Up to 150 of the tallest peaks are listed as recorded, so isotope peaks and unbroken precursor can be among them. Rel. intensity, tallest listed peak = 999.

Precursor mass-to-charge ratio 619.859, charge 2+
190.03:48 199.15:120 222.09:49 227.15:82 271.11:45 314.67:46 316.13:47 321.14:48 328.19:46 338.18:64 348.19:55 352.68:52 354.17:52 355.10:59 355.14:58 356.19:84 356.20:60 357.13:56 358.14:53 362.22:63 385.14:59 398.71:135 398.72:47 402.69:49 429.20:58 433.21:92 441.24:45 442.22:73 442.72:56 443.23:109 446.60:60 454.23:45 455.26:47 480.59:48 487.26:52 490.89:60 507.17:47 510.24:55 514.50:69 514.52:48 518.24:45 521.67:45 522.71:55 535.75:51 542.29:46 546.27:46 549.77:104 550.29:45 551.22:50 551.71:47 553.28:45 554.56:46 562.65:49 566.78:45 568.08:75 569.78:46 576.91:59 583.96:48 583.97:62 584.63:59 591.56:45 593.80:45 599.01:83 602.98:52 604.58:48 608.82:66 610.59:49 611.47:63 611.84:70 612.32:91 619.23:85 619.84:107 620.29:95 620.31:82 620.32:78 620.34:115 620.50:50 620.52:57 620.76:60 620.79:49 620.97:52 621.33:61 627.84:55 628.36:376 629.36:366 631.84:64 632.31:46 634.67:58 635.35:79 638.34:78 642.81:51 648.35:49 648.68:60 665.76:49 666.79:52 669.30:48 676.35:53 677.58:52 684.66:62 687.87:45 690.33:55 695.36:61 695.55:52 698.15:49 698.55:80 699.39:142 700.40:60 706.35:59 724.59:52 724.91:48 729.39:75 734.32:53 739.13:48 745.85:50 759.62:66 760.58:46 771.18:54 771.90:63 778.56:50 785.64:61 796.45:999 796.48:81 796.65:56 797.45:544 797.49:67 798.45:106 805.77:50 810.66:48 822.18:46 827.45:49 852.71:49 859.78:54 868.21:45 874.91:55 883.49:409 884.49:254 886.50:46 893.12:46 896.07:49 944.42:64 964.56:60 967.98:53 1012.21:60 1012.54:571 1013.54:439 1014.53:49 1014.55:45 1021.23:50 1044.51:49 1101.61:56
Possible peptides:
1. LIESPAPGIVSR, 90%
Modifications: none
Molecular formula: C55H95N15O17
Explained intensity: 32%
Bonds covered: 5 of 11
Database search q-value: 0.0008
Observed mass: 1237.703 Da
Order taken from the database: P7-R12
Peak identities: [(199.15, "a(2)"), (227.15, "b(2)"), (328.19, "a(3)"), (338.18, "b(3)-H2O"), (356.19, "b(3)"), (398.71, "y(8)^2+"), (433.21, "y(9)-H2O^2+"), (443.23, "b(4)"), (628.36, "y(6)"), (690.33, "b(7)-H2O"), (699.39, "y(7)"), (700.40, "y(7) isotope"), (796.45, "y(8)"), (883.49, "y(9)"), (884.49, "y(9) isotope"), (1012.54, "y(10)"), (1013.54, "y(10) isotope")]

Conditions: The biological source of the sample is Euglena gracilis. Experimental condition: strain: NIES-48; material: cells; treatment: aerobic; medium: nitrogen-free modified Cramer-Myers medium pH 3.5; extract: K-epsilon-GG ubiquitin remnant peptide enrichment; method: timsTOF HT, 60 min gradient, DDA. Proteins were subjected to digestion with trypsin. Fragment m/z values are accurate only to about 0.5.